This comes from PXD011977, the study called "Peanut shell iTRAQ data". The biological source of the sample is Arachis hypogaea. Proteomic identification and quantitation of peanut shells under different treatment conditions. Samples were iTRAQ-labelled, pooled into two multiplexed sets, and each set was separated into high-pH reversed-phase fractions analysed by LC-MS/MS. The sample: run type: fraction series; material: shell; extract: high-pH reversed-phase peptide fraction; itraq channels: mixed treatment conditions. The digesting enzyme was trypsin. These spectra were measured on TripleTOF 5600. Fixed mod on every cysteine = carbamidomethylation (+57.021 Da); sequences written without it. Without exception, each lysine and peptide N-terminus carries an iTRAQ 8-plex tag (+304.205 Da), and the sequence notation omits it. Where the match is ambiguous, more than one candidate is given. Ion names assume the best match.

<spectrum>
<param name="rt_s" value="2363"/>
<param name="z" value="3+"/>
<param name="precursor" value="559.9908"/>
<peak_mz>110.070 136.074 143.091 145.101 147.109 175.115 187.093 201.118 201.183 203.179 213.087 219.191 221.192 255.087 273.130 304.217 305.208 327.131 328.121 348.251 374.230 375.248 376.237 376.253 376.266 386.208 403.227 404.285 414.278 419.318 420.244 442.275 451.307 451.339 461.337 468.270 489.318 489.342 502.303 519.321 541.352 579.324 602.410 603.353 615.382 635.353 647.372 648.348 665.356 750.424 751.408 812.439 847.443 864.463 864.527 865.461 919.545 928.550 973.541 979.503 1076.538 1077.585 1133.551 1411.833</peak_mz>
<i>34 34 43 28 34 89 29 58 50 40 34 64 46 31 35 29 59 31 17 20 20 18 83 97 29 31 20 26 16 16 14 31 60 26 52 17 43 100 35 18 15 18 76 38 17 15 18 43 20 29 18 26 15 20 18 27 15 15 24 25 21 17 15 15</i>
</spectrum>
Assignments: 403.227 is y3 | 502.303 is y4 | 603.353 is y5 | 750.424 is y6 | 864.463 is y7 | 979.503 is y8 | 1076.538 is y9 | 376.253 is b1 | 489.342 is b2 | 602.410 is b3 | 928.550 is b6 | 386.208 is y3-NH3 | 847.443 is y7-NH3 | 348.251 is a1 | 461.337 is a2 | 327.131 is int(PDN)
Call: ALLPDNFTVLDR [very high]
Modifications: only the fixed ones | Theoretical neutral mass: 1676.9404 Da | Share of listed intensity explained: 30% | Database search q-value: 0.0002 | Source protein: COP9 signalosome complex subunit 4 (Ahy_A05g024316, A0A444Z4W5) | Residues: 290-301 | Measured neutral mass: 1676.951 Da | Stretches of unproven order: L10-R12